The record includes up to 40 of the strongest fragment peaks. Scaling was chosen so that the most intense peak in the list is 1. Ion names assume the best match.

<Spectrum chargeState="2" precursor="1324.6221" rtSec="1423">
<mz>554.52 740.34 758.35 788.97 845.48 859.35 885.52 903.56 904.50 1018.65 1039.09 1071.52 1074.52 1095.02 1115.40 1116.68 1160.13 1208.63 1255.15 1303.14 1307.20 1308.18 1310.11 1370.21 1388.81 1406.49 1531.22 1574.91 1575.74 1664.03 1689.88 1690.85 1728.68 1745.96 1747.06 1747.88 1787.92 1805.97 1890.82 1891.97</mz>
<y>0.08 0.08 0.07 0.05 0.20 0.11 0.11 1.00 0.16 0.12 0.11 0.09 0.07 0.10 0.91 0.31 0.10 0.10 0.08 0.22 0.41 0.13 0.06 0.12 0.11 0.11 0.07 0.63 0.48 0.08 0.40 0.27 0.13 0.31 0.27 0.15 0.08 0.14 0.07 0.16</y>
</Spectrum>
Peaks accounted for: y9 at 903.56 | y10 +D at 1018.65 | y15 at 1574.91 | y16 +D at 1689.88 | y18 +SN at 1890.82 | y20++ +SV at 1039.09 | b7 at 758.35 | b8 +S at 845.48 | b10 +ND at 1074.52 | b16 at 1745.96 | y9-H2O at 885.52 | b5-H2O at 554.52 | b7-H2O at 740.34 | b13-NH3 at 1388.81 | a18 at 1891.97 | y9 isotope at 904.50 | y15 isotope at 1575.74 | y16 isotope at 1690.85 | b16 isotope at 1747.06
Peptide: SQVQESVSNDTMVKPDSSTTPTPGR [90%]
Modified residues: none | Formula: C107H178N32O44S | Calculated monoisotopic mass: 2647.2395 Da | Precursor error: -3.7 ppm | Explained intensity: 57% | Bonds covered: 7 of 24 | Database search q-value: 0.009 | Taxon: Arabidopsis thaliana

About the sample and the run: The origin of the sample is Arabidopsis thaliana. Recombinant protein incubated with ATP, separated by SDS-PAGE, in-gel tryptic digestion, LC-MS/MS on an LTQ Orbitrap. Enzyme: trypsin. Mass spectrometer LTQ Orbitrap, fragmentation CID. Fragments were measured at unit resolution, so match them within 0.5 m/z.